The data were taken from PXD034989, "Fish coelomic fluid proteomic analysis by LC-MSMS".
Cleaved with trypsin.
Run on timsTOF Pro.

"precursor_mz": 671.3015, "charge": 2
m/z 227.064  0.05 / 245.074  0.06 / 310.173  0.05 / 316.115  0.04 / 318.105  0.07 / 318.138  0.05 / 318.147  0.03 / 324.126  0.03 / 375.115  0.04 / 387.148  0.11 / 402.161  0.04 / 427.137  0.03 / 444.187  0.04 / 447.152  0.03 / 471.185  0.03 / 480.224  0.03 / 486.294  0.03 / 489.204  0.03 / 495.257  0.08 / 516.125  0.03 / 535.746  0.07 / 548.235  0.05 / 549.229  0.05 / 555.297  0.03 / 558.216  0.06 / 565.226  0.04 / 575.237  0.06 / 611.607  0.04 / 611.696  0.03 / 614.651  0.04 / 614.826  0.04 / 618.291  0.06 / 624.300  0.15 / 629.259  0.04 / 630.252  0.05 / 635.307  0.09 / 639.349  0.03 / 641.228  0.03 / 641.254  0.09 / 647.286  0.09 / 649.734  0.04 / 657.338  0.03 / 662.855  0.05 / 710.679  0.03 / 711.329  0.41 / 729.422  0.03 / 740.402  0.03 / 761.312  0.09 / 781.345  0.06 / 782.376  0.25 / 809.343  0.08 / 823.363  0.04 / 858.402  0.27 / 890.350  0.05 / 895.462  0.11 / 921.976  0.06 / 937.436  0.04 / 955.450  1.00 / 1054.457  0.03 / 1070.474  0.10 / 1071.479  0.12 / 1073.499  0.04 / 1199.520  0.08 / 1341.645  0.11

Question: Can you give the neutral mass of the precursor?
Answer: It comes to 1340.588 Da, via (m/z − 1.00728) × 2.

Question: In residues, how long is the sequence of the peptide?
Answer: Residue count: 12.

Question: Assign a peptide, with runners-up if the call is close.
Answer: AAEDPFSENAYK (99%)

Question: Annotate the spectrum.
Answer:
- y2+, 310.173
- y4+, 495.257
- y5+, 624.300
- y6+, 711.329
- y7+, 858.402
- y8+, 955.450
- y9+, 1070.474
- y9++, 535.746
- y10+, 1199.520
- b4+, 387.148
- y8-H2O+, 937.436
- int. AED, 316.115
- int. SENA, 402.161
- y9+ isotope, 1071.479

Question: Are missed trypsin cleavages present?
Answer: No, none.